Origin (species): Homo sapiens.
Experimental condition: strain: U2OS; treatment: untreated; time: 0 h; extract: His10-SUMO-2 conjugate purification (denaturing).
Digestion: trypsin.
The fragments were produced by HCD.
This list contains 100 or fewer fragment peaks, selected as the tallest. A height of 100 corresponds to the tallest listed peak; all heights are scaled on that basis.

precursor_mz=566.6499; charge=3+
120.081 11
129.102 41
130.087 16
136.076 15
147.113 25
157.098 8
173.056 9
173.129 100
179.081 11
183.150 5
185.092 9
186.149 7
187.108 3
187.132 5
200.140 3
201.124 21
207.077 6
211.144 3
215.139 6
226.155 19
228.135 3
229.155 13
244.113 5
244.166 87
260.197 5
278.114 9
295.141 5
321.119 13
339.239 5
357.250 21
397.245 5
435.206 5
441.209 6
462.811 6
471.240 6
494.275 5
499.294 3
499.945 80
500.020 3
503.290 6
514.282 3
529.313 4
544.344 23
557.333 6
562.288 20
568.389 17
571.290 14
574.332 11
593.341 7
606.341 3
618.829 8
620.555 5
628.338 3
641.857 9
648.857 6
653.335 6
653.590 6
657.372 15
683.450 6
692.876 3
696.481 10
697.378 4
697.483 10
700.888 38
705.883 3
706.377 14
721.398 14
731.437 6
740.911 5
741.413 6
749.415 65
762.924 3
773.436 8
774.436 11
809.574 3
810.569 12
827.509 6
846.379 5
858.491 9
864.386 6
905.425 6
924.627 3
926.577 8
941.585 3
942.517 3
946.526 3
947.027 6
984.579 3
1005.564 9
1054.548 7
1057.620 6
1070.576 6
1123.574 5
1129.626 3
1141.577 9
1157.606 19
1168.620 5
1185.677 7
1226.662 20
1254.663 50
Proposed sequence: SLPSQQMVNRLSIPK
Chance of being right: 99%
Chemical formula: C73H128N22O22S | Monoisotopic mass: 1696.9294 Da | Error: -0.9 ppm | Intensity explained: 61% | From protein: Activity-dependent neuroprotector homeobox protein (ADNP, Q9H2P0) | Position in protein: 297-311 | Taxon: Homo sapiens | Neutral mass: 1696.928 Da | Residues the ladder does not order: S1-L2, N9-R10
Identified fragments:
y1 147.113
y2 244.166
y3 357.250
y7 827.509
y8 926.577
y9 1057.620
y9^2 529.313
y10 1185.677
y10^2 593.341
y11^2 657.372
y12^2 700.888
y13^2 749.415
y13^3 499.945
b2 201.124
b10 1141.577
b10^2 571.290
b11 1254.663
y1-H2O 129.102
y1-NH3 130.087
y2-H2O 226.155
y3-H2O 339.239
y11-NH3^2 648.857
b10-H2O 1123.574
b10-H2O^2 562.288
b11-H2O^2 618.829
a2 173.129
a11 1226.662
int. PS-CO 157.098
int. LP-CO 183.150
int. PS 185.092
int. LP 211.144
int. PSQQ 441.209